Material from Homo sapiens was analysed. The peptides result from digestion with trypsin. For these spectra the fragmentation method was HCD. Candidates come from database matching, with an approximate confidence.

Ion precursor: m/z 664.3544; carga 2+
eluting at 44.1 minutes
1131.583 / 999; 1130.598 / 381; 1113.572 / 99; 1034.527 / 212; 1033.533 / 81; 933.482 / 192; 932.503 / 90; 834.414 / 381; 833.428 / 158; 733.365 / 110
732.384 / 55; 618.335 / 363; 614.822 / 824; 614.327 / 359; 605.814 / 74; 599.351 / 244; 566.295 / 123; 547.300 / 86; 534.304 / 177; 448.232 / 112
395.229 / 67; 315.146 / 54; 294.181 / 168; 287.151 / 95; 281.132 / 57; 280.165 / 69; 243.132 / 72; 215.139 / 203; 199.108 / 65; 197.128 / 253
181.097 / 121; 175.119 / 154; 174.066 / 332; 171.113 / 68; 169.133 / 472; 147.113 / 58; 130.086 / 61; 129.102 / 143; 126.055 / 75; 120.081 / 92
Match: VPPTVTN[Deamidated]AVSWR 99%
Theoretical neutral mass: 1326.6932 Da
Explained intensity: 63%
Bonds covered: 10 of 11
Source protein: AP-1 complex subunit mu-2 (AP1M2, Q9Y6Q5)
Protein positions: 149-160
Taxon: Homo sapiens
Neutral mass: 1326.694 Da
Residues whose order the peaks leave open: S10-W11
Peak assignments:
y1	175.119
y3	448.232
y4	547.300
y5	618.335
y6	733.365
y7	834.414
y8	933.482
y9	1034.527
y10	1131.583
y10^2	566.295
y11^2	614.822
b2	197.128
b3	294.181
b4	395.229
y10-H2O	1113.572
y11-H2O^2	605.814
a2	169.133
int. AV	171.113
int. PT-H2O	181.097
int. PT	199.108